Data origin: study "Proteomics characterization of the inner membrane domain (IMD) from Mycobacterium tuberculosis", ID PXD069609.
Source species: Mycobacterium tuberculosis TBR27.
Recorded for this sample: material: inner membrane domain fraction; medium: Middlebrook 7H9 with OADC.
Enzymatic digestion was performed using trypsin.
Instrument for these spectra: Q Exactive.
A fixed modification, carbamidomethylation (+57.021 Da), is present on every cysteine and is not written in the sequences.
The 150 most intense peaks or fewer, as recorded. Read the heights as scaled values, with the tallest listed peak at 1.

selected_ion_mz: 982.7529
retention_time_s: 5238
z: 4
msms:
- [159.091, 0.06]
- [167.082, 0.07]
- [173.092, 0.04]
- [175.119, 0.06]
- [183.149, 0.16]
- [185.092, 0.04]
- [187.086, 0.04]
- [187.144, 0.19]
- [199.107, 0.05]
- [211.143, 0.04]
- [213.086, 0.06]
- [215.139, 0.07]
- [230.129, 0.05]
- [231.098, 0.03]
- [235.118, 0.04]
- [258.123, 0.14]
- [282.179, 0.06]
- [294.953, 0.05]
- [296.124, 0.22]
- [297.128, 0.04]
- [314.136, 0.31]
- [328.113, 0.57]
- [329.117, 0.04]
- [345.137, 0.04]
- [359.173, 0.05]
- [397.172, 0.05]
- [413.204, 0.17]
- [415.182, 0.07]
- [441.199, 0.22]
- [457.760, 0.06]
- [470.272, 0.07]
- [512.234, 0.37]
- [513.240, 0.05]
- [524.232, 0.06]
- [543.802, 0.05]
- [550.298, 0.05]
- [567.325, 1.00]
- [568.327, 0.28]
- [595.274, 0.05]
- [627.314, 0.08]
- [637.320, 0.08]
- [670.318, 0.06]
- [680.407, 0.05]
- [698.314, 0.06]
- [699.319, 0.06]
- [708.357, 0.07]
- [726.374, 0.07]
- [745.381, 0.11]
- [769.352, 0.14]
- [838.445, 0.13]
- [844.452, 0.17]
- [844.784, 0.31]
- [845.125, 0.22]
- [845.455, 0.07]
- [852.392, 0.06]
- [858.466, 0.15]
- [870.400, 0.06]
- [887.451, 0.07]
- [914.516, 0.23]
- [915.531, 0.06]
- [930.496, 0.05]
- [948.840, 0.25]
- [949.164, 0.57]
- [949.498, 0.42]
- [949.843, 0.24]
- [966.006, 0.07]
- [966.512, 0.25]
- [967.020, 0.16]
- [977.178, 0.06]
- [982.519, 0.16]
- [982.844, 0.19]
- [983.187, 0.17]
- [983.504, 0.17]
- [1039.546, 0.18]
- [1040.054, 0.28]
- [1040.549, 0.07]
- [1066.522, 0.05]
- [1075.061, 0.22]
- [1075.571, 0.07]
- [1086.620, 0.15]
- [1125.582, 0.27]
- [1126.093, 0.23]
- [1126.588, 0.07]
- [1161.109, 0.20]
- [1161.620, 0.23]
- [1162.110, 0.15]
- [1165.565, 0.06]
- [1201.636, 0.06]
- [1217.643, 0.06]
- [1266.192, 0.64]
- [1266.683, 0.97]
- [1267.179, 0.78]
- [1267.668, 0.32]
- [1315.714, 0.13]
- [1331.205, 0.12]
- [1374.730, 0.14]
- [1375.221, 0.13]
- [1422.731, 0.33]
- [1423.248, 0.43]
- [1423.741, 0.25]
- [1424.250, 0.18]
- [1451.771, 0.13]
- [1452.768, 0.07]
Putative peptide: TLPDDLAWATPSEPIATAFAALSHHLDTAPHLPPPTR - 99%
Modified residues: none
Molecular formula: C179H271N47O53
Precursor mass error: -3.3 ppm
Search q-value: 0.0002
Protein's organism: Mycobacterium tuberculosis
Observed mass: 3926.982 Da
Residues the ladder does not order: T1-L2, P3-A7, W8-T10, P11-S12, A21-L22, S23-H24, H25-L26, T28-A29, P30-H31, P34-T36
Ions assigned: W immonium = 159.091; int(PS-H2O) = 167.082; int(AT) = 173.092; y1 = 175.119; int(LP-CO) = 183.149; int(PS) = 185.092; a2 = 187.144; int(TP) = 199.107; int(LP) = 211.143; int(PD) = 213.086; b2 = 215.139; int(AW-CO) = 230.129; int(PH) = 235.118; int(AW) = 258.123; int(PIA) = 282.179; int(PSE-H2O) = 296.124; int(PSE-H2O) M+1 = 297.128; int(PSE) = 314.136; int(PDD) = 328.113; int(PDD) M+1 = 329.117; int(WAT) = 359.173; int(DDLA) = 415.182; int(LPDD) = 441.199; y8^2 = 457.760; y4 = 470.272; int(PDDLA) = 512.234; int(PDDLA) M+1 = 513.240; b5-H2O = 524.232; y10^2 = 543.802; y5-NH3 = 550.298; y5 = 567.325; y5 M+1 = 568.327; b6-H2O = 637.320; y6 = 680.407; int(PDDLAW) = 698.314; b7-H2O = 708.357; b7 = 726.374; y15^2 = 838.445; y24^3 = 844.452; y24^3 M+1 = 844.784; y24^3 M+2 = 845.125; y24^3 M+3 = 845.455; y25^3 = 887.451; y8 = 914.516; y8 M+1 = 915.531; y17^2 = 930.496; y27^3 = 948.840; y27^3 M+1 = 949.164; y27^3 M+2 = 949.498; y27^3 M+3 = 949.843; y18^2 = 966.006; y19^2 = 1039.546; y19^2 M+1 = 1040.054; y19^2 M+2 = 1040.549; b10-H2O = 1066.522; y20^2 = 1075.061; y20^2 M+1 = 1075.571; y10 = 1086.620; y21^2 = 1125.582; y21^2 M+1 = 1126.093; y21^2 M+2 = 1126.588; y22^2 = 1161.109; y22^2 M+1 = 1161.620; y22^2 M+2 = 1162.110; y11 = 1201.636; y23^2 = 1217.643; y24^2 = 1266.192; y24^2 M+1 = 1266.683; y24^2 M+2 = 1267.179; y24^2 M+3 = 1267.668; y27^2 = 1422.731; y27^2 M+1 = 1423.248; y27^2 M+2 = 1423.741; y27^2 M+3 = 1424.250; y13 = 1451.771; y13 M+1 = 1452.768